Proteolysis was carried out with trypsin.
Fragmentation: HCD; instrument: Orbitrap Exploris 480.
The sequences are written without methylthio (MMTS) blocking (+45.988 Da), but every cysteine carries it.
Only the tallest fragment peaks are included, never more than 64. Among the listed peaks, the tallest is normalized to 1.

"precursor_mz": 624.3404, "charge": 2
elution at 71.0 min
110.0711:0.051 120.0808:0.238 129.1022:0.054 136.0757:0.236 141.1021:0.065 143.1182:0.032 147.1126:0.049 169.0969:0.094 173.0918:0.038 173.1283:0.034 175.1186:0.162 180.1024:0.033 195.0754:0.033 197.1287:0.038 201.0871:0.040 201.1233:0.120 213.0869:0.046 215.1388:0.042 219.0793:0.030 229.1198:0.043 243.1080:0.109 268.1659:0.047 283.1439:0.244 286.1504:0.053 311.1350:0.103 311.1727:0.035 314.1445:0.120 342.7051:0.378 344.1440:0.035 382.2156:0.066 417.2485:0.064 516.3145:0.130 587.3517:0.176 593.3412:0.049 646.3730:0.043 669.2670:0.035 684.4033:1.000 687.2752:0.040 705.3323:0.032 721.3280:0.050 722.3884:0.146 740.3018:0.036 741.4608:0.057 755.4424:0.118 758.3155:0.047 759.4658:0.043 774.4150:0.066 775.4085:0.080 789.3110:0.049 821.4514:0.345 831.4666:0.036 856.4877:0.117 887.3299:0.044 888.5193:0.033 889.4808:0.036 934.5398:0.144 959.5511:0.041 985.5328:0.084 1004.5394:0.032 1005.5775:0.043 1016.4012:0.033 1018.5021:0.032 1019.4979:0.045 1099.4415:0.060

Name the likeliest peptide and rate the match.
AGNAIVEFATVR
Conf.: confident, 99%
Next best: none

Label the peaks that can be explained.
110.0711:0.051[none] 120.0808:0.238[imm(F)] 129.1022:0.054[none] 136.0757:0.236[none] 141.1021:0.065[none] 143.1182:0.032[none] 147.1126:0.049[none] 169.0969:0.094[none] 173.0918:0.038[none] 173.1283:0.034[none] 175.1186:0.162[y_1] 180.1024:0.033[none] 195.0754:0.033[none] 197.1287:0.038[none] 201.0871:0.040[none] 201.1233:0.120[none] 213.0869:0.046[none] 215.1388:0.042[none] 219.0793:0.030[none] 229.1198:0.043[none] 243.1080:0.109[b_3] 268.1659:0.047[none] 283.1439:0.244[none] 286.1504:0.053[a_4] 311.1350:0.103[none] 311.1727:0.035[none] 314.1445:0.120[b_4] 342.7051:0.378[none] 344.1440:0.035[none] 382.2156:0.066[none] 417.2485:0.064[none] 516.3145:0.130[none] 587.3517:0.176[none] 593.3412:0.049[y_5] 646.3730:0.043[none] 669.2670:0.035[none] 684.4033:1.000[none] 687.2752:0.040[none] 705.3323:0.032[none] 721.3280:0.050[none] 722.3884:0.146[y_6] 740.3018:0.036[none] 741.4608:0.057[none] 755.4424:0.118[none] 758.3155:0.047[none] 759.4658:0.043[none] 774.4150:0.066[none] 775.4085:0.080[none] 789.3110:0.049[none] 821.4514:0.345[y_7] 831.4666:0.036[none] 856.4877:0.117[none] 887.3299:0.044[none] 888.5193:0.033[none] 889.4808:0.036[none] 934.5398:0.144[y_8] 959.5511:0.041[none] 985.5328:0.084[none] 1004.5394:0.032[none] 1005.5775:0.043[y_9] 1016.4012:0.033[none] 1018.5021:0.032[none] 1019.4979:0.045[none] 1099.4415:0.060[none]
Another precursor seems to contribute: YFAGTM(+15.99)AEETAPAVLER (3+, m/z 624.63): y_3 417.2485, y_4 516.3145, y_5 587.3517, y_6 684.4033, y_7 755.4424, b_7 758.3155, y_8 856.4877, y_9 985.5328, b_9 1016.4012